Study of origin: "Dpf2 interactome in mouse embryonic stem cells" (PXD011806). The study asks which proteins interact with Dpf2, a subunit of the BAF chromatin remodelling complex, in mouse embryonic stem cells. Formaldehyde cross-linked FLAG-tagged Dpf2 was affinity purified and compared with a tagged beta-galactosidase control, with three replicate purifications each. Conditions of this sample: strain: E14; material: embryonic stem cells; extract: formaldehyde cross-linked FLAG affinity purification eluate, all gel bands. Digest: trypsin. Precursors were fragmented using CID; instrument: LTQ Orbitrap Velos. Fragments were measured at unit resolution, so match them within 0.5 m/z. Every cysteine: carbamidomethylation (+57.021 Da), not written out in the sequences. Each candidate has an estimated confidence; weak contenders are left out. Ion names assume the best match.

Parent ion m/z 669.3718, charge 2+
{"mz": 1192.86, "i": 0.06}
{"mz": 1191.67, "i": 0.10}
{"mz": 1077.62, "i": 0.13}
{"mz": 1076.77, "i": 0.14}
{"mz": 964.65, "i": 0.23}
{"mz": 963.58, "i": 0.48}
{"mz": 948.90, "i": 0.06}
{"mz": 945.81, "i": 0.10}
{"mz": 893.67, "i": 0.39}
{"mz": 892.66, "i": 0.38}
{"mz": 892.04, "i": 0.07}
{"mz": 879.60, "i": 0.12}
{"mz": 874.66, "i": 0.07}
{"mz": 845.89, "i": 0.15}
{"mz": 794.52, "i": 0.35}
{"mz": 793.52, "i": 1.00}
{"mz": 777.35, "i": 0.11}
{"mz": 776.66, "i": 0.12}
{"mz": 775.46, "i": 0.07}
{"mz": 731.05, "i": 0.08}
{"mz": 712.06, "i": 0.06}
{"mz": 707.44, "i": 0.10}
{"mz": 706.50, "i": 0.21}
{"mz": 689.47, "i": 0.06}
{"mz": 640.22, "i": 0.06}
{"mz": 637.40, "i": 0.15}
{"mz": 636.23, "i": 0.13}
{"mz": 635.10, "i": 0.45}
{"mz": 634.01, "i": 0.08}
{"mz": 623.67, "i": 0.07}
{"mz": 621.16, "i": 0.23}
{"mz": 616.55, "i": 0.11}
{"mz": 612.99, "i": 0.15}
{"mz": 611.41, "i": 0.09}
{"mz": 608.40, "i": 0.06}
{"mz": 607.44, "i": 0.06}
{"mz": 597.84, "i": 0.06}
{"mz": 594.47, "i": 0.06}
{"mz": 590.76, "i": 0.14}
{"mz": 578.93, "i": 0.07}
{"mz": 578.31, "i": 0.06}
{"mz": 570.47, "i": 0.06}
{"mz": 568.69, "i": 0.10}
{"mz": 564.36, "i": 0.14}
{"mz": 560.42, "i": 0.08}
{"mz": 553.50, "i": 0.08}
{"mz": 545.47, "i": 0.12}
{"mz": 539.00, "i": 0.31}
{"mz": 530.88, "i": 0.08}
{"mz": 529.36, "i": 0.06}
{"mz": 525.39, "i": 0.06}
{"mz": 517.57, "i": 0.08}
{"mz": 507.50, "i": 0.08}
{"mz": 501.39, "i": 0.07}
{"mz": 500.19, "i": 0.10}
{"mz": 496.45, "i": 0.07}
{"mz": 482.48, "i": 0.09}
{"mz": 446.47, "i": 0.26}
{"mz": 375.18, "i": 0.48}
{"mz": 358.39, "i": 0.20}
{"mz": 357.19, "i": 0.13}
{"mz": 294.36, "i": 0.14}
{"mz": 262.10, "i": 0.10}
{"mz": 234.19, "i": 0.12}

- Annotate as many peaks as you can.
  {"y2": 294.36, "y4": 564.36, "y6": 706.50, "y7": 793.52, "y8": 892.66, "y9": 963.58, "y9(2+)": 482.48, "y10": 1076.77, "y10(2+)": 539.00, "b2": 262.10, "b3": 375.18, "b4": 446.47, "b5": 545.47, "b11": 1191.67, "y6-17": 689.47, "y7-18": 775.46, "y8-18": 874.66, "b3-18": 357.19, "b3-17": 358.39, "a2": 234.19, "y6 iso1": 707.44, "y7 iso1": 794.52, "y9 iso1": 964.65, "b11 iso1": 1192.86}

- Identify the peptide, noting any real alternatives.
  NFIAVSAANRFK
ID confidence: 0.99

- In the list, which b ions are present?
  b2, b3, b4, b5 and b11.